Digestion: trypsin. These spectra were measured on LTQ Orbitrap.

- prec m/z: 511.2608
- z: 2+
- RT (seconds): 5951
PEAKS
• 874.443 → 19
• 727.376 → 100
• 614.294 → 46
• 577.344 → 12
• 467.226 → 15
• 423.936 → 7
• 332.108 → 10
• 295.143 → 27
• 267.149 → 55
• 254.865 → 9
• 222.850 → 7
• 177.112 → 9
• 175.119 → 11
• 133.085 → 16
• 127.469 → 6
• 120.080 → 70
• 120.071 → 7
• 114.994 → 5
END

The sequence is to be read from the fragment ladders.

The precursor at m/z 511.2608 with charge 2+ has a neutral mass of 1020.507 Da.

y-ion ladder, read starting at the C-terminus, from H2O plus a proton (19.018):
y1 175.119: +156.101 = R
y3 467.226: +292.107 = a gap consistent with E + Y
y4 614.294: +147.068 = F
y5 727.376: +113.082 = L/I
y6 874.443: +147.067 = F
The gap from the last y ion to the whole peptide (MH+) is 147.07, which corresponds to F

So far the sequence reads FFLF<gap 292.107>R, with masses in place of the unread parts. L stands for leucine or isoleucine, which have the same mass.

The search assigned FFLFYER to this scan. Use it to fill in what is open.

YE accounts for the 292.107 gap (calc. 292.106).
The peptide's calculated mass is 1020.507 Da.

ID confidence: 0.99
Assigned peaks: 120.08 (imm F), 175.12 (y(1)), 267.15 (a(2)), 295.14 (b(2)), 467.23 (y(3)), 614.29 (y(4)), 727.38 (y(5)), 874.44 (y(6))